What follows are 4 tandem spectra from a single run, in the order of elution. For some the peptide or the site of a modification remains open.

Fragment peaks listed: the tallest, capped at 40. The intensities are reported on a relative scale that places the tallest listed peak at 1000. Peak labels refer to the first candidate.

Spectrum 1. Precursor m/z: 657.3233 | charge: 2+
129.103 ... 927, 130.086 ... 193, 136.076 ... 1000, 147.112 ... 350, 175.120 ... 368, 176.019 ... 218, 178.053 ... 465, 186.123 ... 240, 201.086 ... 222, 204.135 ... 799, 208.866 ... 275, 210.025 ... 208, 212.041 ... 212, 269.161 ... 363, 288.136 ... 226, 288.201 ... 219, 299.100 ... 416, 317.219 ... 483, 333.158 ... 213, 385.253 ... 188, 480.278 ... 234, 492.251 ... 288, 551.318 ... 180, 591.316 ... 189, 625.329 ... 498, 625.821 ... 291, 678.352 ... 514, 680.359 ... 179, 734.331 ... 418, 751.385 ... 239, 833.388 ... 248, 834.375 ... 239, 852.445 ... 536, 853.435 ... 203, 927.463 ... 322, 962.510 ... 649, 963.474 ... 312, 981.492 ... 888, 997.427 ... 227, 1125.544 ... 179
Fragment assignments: 147.112: y1, 204.135: y2, 317.219: y3, 480.278: y4, 551.318: y5, 680.359: y6, 751.385: y7, 852.445: y8, 981.492: y9, 333.158: b2, 834.375: b7, 997.427: b8, 129.103: y1-H2O, 130.086: y1-NH3, 186.123: y2-H2O, 963.474: y9-H2O, 269.161: b2-CH4SO, 201.086: AE internal, 136.076: Y immonium
Shortlist:
1. (cam)-M(ox)KETAEAYLGK (toss-up)
2. M(ox)K(cam)ETAEAYLGK (long shot)

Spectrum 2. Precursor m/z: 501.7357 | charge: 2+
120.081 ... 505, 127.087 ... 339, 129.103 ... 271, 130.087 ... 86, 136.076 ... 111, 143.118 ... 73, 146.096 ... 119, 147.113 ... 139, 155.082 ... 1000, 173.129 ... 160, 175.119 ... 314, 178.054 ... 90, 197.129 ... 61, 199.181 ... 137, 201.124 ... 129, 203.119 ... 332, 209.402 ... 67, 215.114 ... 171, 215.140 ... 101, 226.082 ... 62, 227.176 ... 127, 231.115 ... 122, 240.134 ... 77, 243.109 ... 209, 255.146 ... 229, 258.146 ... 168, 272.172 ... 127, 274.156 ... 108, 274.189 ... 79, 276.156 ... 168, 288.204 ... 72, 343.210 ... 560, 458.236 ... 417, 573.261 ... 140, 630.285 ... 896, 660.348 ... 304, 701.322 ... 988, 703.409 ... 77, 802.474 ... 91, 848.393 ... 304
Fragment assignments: 175.119: y1, 272.172: y2, 343.210: y3, 458.236: y4, 573.261: y5, 630.285: y6, 701.322: y7, 848.393: y8, 155.082: b2, 255.146: y2-NH3, 127.087: a2, 274.156: a3, 120.081: F immonium
Shortlist:
1. PGFAGDDAPR (near certain)
Theoretical neutral mass: 1001.4567 Da
Backbone bonds with an ion: 8 of 9
Protein: Actin, cytoplasmic 1 (Actb, Q3UBQ4)
Location: 18-27

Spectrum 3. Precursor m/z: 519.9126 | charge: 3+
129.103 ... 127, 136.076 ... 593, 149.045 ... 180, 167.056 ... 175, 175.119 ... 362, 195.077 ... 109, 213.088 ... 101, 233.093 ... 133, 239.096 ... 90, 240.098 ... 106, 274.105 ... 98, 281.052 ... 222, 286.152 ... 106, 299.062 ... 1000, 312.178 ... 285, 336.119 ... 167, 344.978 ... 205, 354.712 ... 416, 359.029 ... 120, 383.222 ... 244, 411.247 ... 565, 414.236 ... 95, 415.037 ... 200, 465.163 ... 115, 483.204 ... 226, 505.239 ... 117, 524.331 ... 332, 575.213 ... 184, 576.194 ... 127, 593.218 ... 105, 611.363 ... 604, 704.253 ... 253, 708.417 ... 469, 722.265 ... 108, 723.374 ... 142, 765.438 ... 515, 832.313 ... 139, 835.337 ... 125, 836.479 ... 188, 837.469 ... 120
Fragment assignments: 175.119: y1, 312.178: y2, 411.247: y3, 524.331: y4, 611.363: y5, 708.417: y6, 354.712: y6(2+), 765.438: y7, 383.222: y7(2+), 836.479: y8, 593.218: b4, 722.265: b5, 240.098: b2-H2O, 575.213: b4-H2O, 576.194: b4-NH3, 704.253: b5-H2O, 832.313: b7-H2O, 336.119: YD(cam) internal, 465.163: EYD(cam) internal, 136.076: Y immonium
Shortlist:
1. QEYD(cam)EAGPSIVHR (toss-up)
2. (cam)-QEYDEAGPSIVHR (long shot)
3. QE(cam)YDEAGPSIVHR (long shot)

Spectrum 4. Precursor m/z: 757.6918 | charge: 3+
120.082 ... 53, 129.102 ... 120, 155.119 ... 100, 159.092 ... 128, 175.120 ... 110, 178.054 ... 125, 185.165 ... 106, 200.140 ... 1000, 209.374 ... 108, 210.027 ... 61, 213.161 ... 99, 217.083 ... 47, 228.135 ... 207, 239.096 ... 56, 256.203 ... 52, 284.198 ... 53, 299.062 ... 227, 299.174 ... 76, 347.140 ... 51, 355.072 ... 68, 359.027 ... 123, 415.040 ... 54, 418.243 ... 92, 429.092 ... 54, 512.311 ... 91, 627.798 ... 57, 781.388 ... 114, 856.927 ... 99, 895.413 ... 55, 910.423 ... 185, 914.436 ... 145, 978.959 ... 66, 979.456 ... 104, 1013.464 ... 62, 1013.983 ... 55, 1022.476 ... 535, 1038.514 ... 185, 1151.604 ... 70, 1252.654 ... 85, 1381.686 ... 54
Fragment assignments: 175.120: y1, 418.243: y4, 781.388: y7, 910.423: y8, 1038.514: y9, 1151.604: y10, 1252.654: y11, 1381.686: y12, 856.927: y15(2+), 914.436: y16(2+), 978.959: y17(2+), 1022.476: y18(2+), 228.135: b2, 1013.464: y18-H2O(2+), 200.140: a2, 217.083: SE internal, 120.082: F immonium, 979.456: y17(2+) iso1
Shortlist:
1. (cam)-GLSEDTTEETLKESFEGSVR (toss-up)

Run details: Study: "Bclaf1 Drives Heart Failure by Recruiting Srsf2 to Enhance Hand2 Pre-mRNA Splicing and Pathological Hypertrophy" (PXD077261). The sample is from Mus musculus. The study examines how Bclaf1 drives pathological cardiac hypertrophy and heart failure with reduced ejection fraction in mice, acting with the splicing factor Srsf2 on Hand2 pre-mRNA splicing. The two mass spectrometry runs are in-gel digests of stained protein bands, likely from a pull-down used to identify Bclaf1 interaction partners. Conditions of this sample: extract: gel band, in-gel tryptic digest. Proteins were subjected to digestion with trypsin. Precursors were fragmented using HCD; instrument: Q Exactive.